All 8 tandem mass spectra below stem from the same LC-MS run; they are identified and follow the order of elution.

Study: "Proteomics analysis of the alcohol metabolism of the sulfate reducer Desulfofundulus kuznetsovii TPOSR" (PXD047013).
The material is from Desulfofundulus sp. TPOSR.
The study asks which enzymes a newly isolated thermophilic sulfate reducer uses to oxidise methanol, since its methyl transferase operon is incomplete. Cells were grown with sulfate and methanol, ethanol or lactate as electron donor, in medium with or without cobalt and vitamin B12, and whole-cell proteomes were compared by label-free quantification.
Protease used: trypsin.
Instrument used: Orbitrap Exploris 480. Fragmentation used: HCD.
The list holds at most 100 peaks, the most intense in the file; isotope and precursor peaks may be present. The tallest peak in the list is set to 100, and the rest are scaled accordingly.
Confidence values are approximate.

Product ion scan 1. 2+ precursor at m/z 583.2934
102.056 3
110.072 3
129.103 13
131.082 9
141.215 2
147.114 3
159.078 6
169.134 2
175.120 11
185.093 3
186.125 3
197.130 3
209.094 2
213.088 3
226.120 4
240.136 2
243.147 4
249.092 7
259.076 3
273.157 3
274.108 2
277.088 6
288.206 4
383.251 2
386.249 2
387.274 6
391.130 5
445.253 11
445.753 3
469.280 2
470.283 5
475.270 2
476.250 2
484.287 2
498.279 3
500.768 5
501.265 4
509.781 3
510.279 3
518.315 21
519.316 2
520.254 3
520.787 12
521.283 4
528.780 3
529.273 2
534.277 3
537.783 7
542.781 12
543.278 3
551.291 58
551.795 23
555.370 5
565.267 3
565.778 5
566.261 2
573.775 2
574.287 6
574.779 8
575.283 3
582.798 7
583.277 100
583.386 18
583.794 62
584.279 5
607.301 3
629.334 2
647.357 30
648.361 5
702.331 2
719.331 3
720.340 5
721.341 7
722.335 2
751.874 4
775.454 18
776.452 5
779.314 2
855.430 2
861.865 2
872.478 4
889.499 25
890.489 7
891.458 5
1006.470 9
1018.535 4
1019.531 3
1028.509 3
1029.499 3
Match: M[+15.9949]ENKEMVIR, near certain, 99%
PTMs: oxidation on M1 | Order not fixed by the main ion series: none
Ion assignments: 175.120 -> y1, 288.206 -> y2, 387.274 -> y3, 518.315 -> y4, 647.357 -> y5, 775.454 -> y6, 889.499 -> y7, 445.253 -> y7++, 1018.535 -> y8, 277.088 -> b2, 391.130 -> b3, 779.314 -> b6, 872.478 -> y7-NH3, 500.768 -> y8-H2O++, 213.088 -> b2-CH4SO, 259.076 -> b2-H2O, 249.092 -> a2, 551.291 -> parent-CH4SO++, 574.287 -> parent-H2O++, 574.779 -> parent-NH3++, 243.147 -> internal NK, 102.056 -> Imm-E, 445.753 -> y7++ isotope, 519.316 -> y4 isotope, 551.795 -> parent-CH4SO++ isotope, 575.283 -> parent-NH3++ isotope, 648.361 -> y5 isotope, 776.452 -> y6 isotope, 1019.531 -> y8 isotope

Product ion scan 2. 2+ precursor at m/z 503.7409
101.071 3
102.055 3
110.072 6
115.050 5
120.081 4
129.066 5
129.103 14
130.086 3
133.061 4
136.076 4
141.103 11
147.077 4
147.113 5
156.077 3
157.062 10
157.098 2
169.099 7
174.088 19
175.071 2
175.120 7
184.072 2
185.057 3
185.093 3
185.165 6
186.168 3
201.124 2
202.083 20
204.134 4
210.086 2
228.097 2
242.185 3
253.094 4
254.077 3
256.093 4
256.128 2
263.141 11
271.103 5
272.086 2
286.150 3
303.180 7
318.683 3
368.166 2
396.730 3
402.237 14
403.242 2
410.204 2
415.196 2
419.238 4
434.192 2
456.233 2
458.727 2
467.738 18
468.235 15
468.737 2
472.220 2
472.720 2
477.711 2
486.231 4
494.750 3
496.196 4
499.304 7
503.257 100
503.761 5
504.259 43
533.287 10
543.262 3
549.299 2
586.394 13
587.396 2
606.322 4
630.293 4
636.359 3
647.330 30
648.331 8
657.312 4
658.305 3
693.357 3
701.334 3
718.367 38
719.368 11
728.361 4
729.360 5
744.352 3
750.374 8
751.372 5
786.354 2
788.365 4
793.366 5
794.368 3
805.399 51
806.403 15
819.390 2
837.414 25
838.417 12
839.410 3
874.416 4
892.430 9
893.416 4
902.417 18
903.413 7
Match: NSSANNRPF, near certain, 99%
PTMs: none | Order not fixed by the main ion series: P8-F9
Ion assignments: 263.141 -> y2, 419.238 -> y3, 533.287 -> y4, 647.330 -> y5, 718.367 -> y6, 805.399 -> y7, 892.430 -> y8, 202.083 -> b2, 701.334 -> y6-NH3, 874.416 -> y8-H2O, 184.072 -> b2-H2O, 185.057 -> b2-NH3, 271.103 -> b3-H2O, 272.086 -> b3-NH3, 174.088 -> a2, 147.077 -> internal SS-CO, 157.062 -> internal SS-H2O, 175.071 -> internal SS, 456.233 -> internal ANNR, 120.081 -> Imm-F, 648.331 -> y5 isotope, 719.368 -> y6 isotope, 806.403 -> y7 isotope

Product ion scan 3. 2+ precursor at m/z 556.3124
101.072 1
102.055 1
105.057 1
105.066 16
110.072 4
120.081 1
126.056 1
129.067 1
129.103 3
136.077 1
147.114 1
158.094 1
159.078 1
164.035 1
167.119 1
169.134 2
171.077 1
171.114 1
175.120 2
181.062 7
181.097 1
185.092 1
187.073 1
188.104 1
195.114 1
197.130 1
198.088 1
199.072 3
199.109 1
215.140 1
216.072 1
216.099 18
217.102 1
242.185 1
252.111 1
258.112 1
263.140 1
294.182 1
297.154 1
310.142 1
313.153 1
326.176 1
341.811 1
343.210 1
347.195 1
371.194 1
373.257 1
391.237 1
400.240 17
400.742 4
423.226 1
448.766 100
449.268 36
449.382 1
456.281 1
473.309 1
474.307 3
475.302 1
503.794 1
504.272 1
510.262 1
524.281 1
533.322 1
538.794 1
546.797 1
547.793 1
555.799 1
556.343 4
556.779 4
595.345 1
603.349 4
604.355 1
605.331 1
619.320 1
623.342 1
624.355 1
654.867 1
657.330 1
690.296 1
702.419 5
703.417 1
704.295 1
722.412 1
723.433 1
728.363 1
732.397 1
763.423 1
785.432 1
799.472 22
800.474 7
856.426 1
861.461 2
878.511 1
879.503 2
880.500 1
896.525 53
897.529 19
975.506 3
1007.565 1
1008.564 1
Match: SQPPVETVVR, near certain, 99%
PTMs: none | Order not fixed by the main ion series: S1-Q2
Ion assignments: 175.120 -> y1, 373.257 -> y3, 474.307 -> y4, 603.349 -> y5, 702.419 -> y6, 799.472 -> y7, 400.240 -> y7++, 896.525 -> y8, 448.766 -> y8++, 216.099 -> b2, 313.153 -> b3, 158.094 -> y1-NH3, 391.237 -> y7-H2O++, 878.511 -> y8-H2O, 879.503 -> y8-NH3, 1007.565 -> y9-NH3, 503.794 -> y9-H2O++, 198.088 -> b2-H2O, 199.072 -> b2-NH3, 188.104 -> a2, 167.119 -> internal PP-CO, 169.134 -> internal PV-CO, 195.114 -> internal PP, 197.130 -> internal PV, 294.182 -> internal PPV, 423.226 -> internal PPVE, 623.342 -> internal PPVETV, 101.072 -> Imm-Q, 102.055 -> Imm-E, 217.102 -> b2 isotope, 400.742 -> y7++ isotope, 449.268 -> y8++ isotope, 604.355 -> y5 isotope, 703.417 -> y6 isotope, 800.474 -> y7 isotope, 880.500 -> y8-NH3 isotope, 897.529 -> y8 isotope, 1008.564 -> y9-NH3 isotope

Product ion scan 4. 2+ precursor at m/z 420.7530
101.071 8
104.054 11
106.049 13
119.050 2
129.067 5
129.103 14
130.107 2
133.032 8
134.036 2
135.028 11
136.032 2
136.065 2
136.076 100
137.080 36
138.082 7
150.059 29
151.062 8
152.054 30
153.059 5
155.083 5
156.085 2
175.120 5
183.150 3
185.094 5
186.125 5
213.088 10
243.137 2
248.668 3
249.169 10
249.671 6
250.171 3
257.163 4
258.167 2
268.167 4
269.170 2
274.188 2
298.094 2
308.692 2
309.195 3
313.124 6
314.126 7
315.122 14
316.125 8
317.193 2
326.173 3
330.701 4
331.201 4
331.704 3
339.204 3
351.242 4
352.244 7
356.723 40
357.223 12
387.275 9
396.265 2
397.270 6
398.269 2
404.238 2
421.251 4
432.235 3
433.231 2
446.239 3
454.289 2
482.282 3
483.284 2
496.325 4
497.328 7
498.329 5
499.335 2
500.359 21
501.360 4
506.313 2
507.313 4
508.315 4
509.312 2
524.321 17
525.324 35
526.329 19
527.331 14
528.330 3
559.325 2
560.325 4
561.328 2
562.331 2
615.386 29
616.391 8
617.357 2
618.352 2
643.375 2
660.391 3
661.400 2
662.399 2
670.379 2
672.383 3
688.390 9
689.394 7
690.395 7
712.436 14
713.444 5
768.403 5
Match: GAPDIIVR, near certain, 99%
PTMs: none | Order not fixed by the main ion series: G1-A2
Ion assignments: 175.120 -> y1, 274.188 -> y2, 387.275 -> y3, 500.359 -> y4, 615.386 -> y5, 712.436 -> y6, 356.723 -> y6++, 129.067 -> b2, 257.163 -> y2-NH3, 101.071 -> a2, 326.173 -> internal PDI, 357.223 -> y6++ isotope, 501.360 -> y4 isotope, 616.391 -> y5 isotope, 713.444 -> y6 isotope

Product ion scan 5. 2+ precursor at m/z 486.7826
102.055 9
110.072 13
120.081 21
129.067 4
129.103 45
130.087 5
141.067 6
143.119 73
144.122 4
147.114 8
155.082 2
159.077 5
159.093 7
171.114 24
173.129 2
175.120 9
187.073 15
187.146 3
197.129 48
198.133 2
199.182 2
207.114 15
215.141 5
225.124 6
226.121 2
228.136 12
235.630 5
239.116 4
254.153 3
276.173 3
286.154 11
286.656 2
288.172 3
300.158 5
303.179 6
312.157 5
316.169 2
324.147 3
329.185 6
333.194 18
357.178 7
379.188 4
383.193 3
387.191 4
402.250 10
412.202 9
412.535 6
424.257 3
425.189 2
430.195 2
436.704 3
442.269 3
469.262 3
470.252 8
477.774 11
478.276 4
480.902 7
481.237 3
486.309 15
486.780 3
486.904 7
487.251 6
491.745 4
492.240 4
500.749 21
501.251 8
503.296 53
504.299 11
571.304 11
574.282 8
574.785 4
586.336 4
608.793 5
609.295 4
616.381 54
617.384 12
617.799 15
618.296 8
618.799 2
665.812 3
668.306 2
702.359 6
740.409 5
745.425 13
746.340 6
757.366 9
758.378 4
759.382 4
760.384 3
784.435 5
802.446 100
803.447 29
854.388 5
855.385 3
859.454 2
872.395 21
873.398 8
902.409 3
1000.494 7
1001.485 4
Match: GLGEITVQR, very likely, 90%
PTMs: none | Order not fixed by the main ion series: G1-L2
Ion assignments: 175.120 -> y1, 303.179 -> y2, 402.250 -> y3, 503.296 -> y4, 616.381 -> y5, 745.425 -> y6, 802.446 -> y7, 171.114 -> b2, 228.136 -> b3, 357.178 -> b4, 286.154 -> y2-NH3, 784.435 -> y7-H2O, 143.119 -> a2, 329.185 -> a4, 477.774 -> parent-H2O++, 486.780 -> parent++, 159.077 -> internal GE-CO, 187.073 -> internal GE, 187.146 -> internal IT-CO, 197.129 -> internal IT-H2O, 215.141 -> internal IT, 300.158 -> internal LGE, 442.269 -> internal ITVQ, 102.055 -> Imm-E, 144.122 -> a2 isotope, 198.133 -> internal IT-H2O isotope, 478.276 -> parent-H2O++ isotope, 504.299 -> y4 isotope, 617.384 -> y5 isotope, 803.447 -> y7 isotope

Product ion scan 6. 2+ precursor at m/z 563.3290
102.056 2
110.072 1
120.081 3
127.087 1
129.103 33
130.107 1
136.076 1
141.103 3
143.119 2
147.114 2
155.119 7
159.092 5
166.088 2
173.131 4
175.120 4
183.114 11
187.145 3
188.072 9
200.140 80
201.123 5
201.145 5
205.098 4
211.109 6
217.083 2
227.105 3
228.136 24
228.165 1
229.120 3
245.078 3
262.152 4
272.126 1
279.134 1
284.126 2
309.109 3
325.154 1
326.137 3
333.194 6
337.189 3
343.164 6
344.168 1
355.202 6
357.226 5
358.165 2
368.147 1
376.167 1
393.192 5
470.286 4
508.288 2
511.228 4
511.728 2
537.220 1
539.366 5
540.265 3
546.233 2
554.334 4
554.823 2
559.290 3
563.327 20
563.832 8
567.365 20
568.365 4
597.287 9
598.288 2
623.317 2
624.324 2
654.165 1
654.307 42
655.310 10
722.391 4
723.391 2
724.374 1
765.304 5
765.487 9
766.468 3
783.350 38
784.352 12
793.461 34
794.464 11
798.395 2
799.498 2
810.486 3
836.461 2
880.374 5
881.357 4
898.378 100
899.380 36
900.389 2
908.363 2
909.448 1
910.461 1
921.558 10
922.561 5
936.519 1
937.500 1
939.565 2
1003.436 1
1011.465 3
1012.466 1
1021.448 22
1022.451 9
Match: SLRPLPEKW, very likely, 95%
PTMs: none | Order not fixed by the main ion series: S1-L2, P4-L5, P6-E7
Ion assignments: 205.098 -> y1, 333.194 -> y2, 559.290 -> y4, 201.123 -> b2, 357.226 -> b3, 567.365 -> b5, 793.461 -> b7, 921.558 -> b8, 183.114 -> b2-H2O, 173.131 -> a2, 539.366 -> a5, 563.327 -> parent++, 102.056 -> Imm-E, 159.092 -> Imm-W, 563.832 -> parent++ isotope, 568.365 -> b5 isotope, 794.464 -> b7 isotope, 922.561 -> b8 isotope

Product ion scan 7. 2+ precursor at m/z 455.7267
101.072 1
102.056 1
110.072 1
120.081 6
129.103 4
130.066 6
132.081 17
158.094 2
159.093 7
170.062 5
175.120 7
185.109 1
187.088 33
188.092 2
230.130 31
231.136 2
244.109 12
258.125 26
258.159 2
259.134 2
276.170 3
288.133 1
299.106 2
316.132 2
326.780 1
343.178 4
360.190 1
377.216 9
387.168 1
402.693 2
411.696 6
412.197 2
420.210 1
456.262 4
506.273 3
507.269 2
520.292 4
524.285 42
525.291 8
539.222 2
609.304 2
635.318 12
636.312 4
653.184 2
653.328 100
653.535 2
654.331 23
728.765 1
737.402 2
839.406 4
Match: AWEFTTR, near certain, 99%
PTMs: none | Order not fixed by the main ion series: none
Ion assignments: 175.120 -> y1, 276.170 -> y2, 377.216 -> y3, 524.285 -> y4, 653.328 -> y5, 839.406 -> y6, 420.210 -> y6++, 258.125 -> b2, 387.168 -> b3, 158.094 -> y1-NH3, 258.159 -> y2-H2O, 360.190 -> y3-NH3, 506.273 -> y4-H2O, 635.318 -> y5-H2O, 411.696 -> y6-NH3++, 230.130 -> a2, 288.133 -> internal WE-CO, 316.132 -> internal WE, 102.056 -> Imm-E, 120.081 -> Imm-F, 159.093 -> Imm-W, 231.136 -> a2 isotope, 412.197 -> y6-NH3++ isotope, 525.291 -> y4 isotope, 654.331 -> y5 isotope

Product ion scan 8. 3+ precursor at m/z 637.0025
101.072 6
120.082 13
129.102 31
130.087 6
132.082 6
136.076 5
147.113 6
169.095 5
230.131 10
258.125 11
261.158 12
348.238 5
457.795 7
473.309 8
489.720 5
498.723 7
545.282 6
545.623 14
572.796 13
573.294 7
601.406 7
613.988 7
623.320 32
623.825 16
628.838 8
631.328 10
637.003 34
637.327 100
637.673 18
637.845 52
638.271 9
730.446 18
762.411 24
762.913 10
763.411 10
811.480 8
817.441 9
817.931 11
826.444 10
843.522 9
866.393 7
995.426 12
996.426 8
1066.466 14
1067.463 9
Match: AWQHEVDEALEKVLNK, near certain, 99%
PTMs: none | Order not fixed by the main ion series: A1-W2, H4-D7, V13-L14
Ion assignments: 147.113 -> y1, 261.158 -> y2, 473.309 -> y4, 601.406 -> y5, 730.446 -> y6, 843.522 -> y7, 457.795 -> y8++, 762.411 -> y13++, 826.444 -> y14++, 258.125 -> b2, 866.393 -> b7, 995.426 -> b8, 1066.466 -> b9, 129.102 -> y1-H2O, 130.087 -> y1-NH3, 817.441 -> y14-H2O++, 817.931 -> y14-NH3++, 230.131 -> a2, 631.328 -> parent-NH3+++, 637.003 -> parent+++, 101.072 -> Imm-Q, 762.913 -> y13++ isotope, 763.411 -> y13++ 2nd isotope, 996.426 -> b8 isotope, 1067.463 -> b9 isotope